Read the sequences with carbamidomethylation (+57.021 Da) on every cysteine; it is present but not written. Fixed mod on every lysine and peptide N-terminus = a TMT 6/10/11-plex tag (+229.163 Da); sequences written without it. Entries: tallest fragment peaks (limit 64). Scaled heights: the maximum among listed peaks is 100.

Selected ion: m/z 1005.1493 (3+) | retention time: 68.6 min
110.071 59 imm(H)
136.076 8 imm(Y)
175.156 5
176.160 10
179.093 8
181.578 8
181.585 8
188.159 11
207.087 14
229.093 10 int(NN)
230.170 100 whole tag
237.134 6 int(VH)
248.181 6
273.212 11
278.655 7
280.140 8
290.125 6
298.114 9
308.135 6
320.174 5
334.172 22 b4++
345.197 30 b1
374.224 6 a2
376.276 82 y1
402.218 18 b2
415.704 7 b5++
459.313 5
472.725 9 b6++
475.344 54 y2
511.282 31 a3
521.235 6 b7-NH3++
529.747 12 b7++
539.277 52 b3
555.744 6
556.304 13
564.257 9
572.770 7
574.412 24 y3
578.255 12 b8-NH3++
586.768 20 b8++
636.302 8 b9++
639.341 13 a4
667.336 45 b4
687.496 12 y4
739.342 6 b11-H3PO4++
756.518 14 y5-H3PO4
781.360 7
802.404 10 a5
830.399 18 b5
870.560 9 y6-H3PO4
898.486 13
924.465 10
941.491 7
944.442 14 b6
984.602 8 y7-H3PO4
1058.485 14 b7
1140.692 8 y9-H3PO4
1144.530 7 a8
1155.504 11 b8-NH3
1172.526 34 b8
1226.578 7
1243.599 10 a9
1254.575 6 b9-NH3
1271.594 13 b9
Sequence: DGHQYNNNVHS[Phospho]TVGVNNS[Phospho]LVVK
Confidence in the match: 0.95
Next best: none in contention
Modifications: phosphorylation on S11 and phosphorylation on S18
Molecular formula: C117[13C]8H201N35[15N]2O45P2
Calculated monoisotopic mass: 3012.4262 Da
Explained intensity: 80%
Protein's organism: Plasmodium falciparum
Stretches of unproven order: H10-S18

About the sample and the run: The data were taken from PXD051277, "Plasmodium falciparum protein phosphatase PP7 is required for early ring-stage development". Sample from Plasmodium falciparum 3D7. The sample: strain: 3D7 DiCre PP7-HA:loxP; material: schizonts (saponin-lysed parasite pellet); medium: RPMI 1640 with Albumax II in human erythrocytes; extract: SMOAC phosphopeptide enrichment, basic reversed-phase fractionation; tmt channels: vehicle (DMSO) vs rapamycin-induced PP7 disruption, 5 each; fraction: fraction 4. The peptides come from proteins digested with trypsin. Fragmentation by HCD; spectra measured on Orbitrap Eclipse.